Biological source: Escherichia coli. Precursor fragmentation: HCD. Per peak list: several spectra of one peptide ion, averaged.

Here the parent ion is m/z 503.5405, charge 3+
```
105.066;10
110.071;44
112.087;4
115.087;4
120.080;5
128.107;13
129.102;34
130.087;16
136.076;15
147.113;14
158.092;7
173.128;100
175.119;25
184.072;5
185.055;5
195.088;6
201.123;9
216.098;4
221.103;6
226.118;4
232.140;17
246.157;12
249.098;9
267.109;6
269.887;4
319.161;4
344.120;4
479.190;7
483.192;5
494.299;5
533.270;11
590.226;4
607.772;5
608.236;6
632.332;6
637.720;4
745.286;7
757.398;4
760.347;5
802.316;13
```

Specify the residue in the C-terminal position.
Lysine [K].

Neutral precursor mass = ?
Neutral mass: 1507.600 Da; formula: (m/z − 1.00728) × 3.

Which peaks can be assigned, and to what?
imm H = 110.071, y1-H2O = 129.102, y1-NH3 = 130.087, imm Y = 136.076, y1 = 147.113, a2 = 173.128, internal GH = 195.088, b2 = 201.123, internal HE-H2O = 249.098, internal HE = 267.109, y3 = 319.161, internal NDN = 344.120, y4 = 479.190, y8^2 = 483.192, y5-H2O = 590.226, y5 = 608.236, y6 = 745.286, y7 = 802.316

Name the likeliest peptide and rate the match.
SINDNYGHEC(+57.02)GDK, probability 99%

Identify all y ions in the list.
y1, y3, y4, y5, y6, y7 and y8.